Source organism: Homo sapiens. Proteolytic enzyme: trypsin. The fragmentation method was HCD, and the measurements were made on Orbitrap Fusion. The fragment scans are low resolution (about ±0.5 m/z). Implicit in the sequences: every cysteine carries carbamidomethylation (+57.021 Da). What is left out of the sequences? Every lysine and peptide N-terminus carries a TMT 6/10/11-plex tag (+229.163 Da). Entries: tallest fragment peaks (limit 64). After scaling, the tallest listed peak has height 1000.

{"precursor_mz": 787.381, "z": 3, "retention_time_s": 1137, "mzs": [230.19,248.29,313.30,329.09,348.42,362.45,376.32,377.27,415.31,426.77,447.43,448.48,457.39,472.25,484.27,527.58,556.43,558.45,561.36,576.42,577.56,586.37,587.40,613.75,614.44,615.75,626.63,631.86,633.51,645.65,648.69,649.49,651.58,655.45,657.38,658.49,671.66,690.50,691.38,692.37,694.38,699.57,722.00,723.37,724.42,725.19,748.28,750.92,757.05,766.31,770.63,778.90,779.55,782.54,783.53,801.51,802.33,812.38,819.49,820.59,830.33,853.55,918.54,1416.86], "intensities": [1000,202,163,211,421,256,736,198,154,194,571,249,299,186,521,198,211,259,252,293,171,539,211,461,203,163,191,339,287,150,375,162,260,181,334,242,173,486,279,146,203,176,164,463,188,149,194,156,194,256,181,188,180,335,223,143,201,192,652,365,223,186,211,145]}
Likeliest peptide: VQEHEDSGDSEVENEAK (high)
Elemental formula: C91[13C]8H156N24[15N]2O40
Matched intensity: 46%
Cleavages seen: 14 of 16
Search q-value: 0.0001
Protein: U3 small nucleolar RNA-associated protein 18 homolog (UTP18, Q9Y5J1)
Location: 115-131
Stretches of unproven order: V1-Q2, S7-G8
Peak assignments: [(376.32, "y_1"), (447.43, "y_2"), (576.42, "y_3"), (690.50, "y_4"), (819.49, "y_5"), (918.54, "y_6"), (457.39, "b_2"), (586.37, "b_3"), (723.37, "b_4"), (362.45, "b_4^2+"), (426.77, "b_5^2+"), (484.27, "b_6^2+"), (556.43, "b_8^2+"), (613.75, "b_9^2+"), (657.38, "b_10^2+"), (722.00, "b_11^2+"), (801.51, "y_5-H2O"), (558.45, "a_3 or y_3-H2O"), (377.27, "y_1 iso1"), (587.40, "b_3 iso1"), (691.38, "y_4 iso1"), (724.42, "b_4 iso1"), (820.59, "y_5 iso1")]